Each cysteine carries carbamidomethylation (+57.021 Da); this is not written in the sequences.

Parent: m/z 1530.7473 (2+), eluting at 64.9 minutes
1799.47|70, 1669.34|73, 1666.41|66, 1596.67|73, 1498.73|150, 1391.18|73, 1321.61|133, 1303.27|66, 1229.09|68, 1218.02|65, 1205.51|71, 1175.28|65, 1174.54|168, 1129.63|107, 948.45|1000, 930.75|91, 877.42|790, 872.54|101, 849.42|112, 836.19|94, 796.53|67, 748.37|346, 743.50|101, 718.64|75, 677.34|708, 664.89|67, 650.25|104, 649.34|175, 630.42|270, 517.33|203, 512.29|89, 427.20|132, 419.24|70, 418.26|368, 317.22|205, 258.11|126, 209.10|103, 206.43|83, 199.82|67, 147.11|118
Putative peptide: QFAPIHAEAPEFMEM[Oxidation]SVEQEILVTGIK
Confidence in the match: 50%
Other contenders: QFAPIHAEAPEFM[Oxidation]EMSVEQEILVTGIK (40%)
Too few site-determining ions to place the modification firmly.
Protein match: ATP synthase F(1) complex subunit beta, mitochondrial (ATP5F1B, P06576)
Organism: Homo sapiens
Matched peaks (best match): 147.11 [y_1 +K] | 317.22 [y_3 +GI] | 418.26 [y_4 +T] | 517.33 [y_5 +V] | 630.42 [y_6 +L] | 743.50 [y_7 +I] | 872.54 [y_8 +E] | 1129.63 [y_10 +EQ] | 427.20 [b_4-17] | 677.34 [b_6-17] | 748.37 [b_7-17] | 877.42 [b_8-17] | 948.45 [b_9-17] | 1174.54 [b_11-17] | 1321.61 [b_12-17] | 209.10 [int HA] | 258.11 [int EQ] | 419.24 [int APIH]

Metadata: The sample under study is from Homo sapiens. Sample conditions: clinical group: histologically normal; time: fetal; material: testis; extract: basic reversed-phase peptide fractionation; method: basic reversed-phase fractionation, LTQ Orbitrap Elite; fraction: 12. The digesting enzyme was trypsin. Fragmented by HCD.